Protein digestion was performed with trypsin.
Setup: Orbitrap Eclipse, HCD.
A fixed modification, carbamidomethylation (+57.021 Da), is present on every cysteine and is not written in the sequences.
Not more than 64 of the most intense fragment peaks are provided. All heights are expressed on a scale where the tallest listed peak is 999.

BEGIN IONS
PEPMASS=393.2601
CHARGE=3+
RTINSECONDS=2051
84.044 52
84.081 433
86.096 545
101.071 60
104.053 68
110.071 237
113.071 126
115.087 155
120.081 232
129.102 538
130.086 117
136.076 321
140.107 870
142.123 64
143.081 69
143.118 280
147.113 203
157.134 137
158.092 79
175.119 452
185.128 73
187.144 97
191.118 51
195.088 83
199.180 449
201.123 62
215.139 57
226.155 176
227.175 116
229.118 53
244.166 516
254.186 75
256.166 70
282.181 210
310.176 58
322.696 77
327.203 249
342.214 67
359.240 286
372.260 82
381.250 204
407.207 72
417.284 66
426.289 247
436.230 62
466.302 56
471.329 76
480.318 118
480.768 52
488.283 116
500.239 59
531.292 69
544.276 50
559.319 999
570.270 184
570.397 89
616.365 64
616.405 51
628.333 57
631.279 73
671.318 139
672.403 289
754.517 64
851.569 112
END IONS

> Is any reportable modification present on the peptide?
Yes, as follows: propionylation on K3 and propionylation on K5.

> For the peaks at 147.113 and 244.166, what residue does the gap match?
With a residue mass of 97.053, proline (P) matches the gap of 97.053.

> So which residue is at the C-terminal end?
K = lysine.

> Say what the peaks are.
{"y1 +K": 147.113, "y2 +P": 244.166, "y3 +K": 372.260, "y4 +V": 471.329, "y5 +V": 570.397, "y6 +K[+56.0262]": 754.517, "y7 +P": 851.569, "y7(2+)": 426.289, "b2 +AA": 143.081, "b3 +K[+56.0262]": 327.203, "y1-H2O": 129.102, "y1-NH3": 130.086, "y2-H2O": 226.155, "b3-NH3": 310.176, "a2": 115.087, "imm(K-NH3)": 84.081}

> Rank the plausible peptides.
  AAK[+56.0262]PK[+56.0262]VVKPK | 90%

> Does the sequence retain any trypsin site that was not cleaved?
Zero missed sites.

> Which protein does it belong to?
Histone H1.2 (H1-2, P16403, Homo sapiens), residues 197 to 206.

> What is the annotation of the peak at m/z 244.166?
That's y2 at m/z 244.166, in other words the last 2 residues (PK), charge 1+.